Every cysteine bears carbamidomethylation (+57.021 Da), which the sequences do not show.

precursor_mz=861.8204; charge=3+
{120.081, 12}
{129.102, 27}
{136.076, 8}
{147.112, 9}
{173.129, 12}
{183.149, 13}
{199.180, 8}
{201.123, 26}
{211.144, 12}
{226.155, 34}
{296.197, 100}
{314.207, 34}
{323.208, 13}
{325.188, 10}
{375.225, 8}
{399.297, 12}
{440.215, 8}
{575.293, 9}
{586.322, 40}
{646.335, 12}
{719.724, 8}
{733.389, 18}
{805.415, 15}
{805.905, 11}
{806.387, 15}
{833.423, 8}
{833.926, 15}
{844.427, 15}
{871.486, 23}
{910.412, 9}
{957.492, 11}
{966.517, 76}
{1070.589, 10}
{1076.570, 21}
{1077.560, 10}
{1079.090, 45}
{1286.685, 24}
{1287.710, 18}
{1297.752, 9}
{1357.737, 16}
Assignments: 147.112 y1 +K | 375.225 y3 +LD | 586.322 y5 +PN | 733.389 y6 +F | 1076.570 y9 +TIE | 1357.737 y12 +APL | 805.415 y14++ +HD | 966.517 y17++ +PPK | 1079.090 y19++ +PK | 201.123 b2 +IS | 314.207 b3 +L | 1297.752 b12 | 129.102 y1-H2O | 844.427 y7-H2O | 296.197 b3-H2O | 173.129 a2 | 183.149 internal LP-CO | 211.144 internal LP | 226.155 internal PK | 323.208 internal PKP | 325.188 internal PNL | 440.215 internal PNLD | 575.293 internal PPKHD | 646.335 internal PPKHDA | 120.081 immonium F
Best match: ISLLPKPPKHDAPLTIEFPNLDK (99%)
Modifications: none
Precursor mass error: -3.0 ppm
Neutral mass: 2582.439 Da
Residues the ladder does not order: I1-S2, P5-K6, P7-K9, H10-D11, P13-L14, T15-E17, P19-N20, L21-D22

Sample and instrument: Experimental condition: run type: standard. Fragmentation method: HCD. Source: synthetic peptides.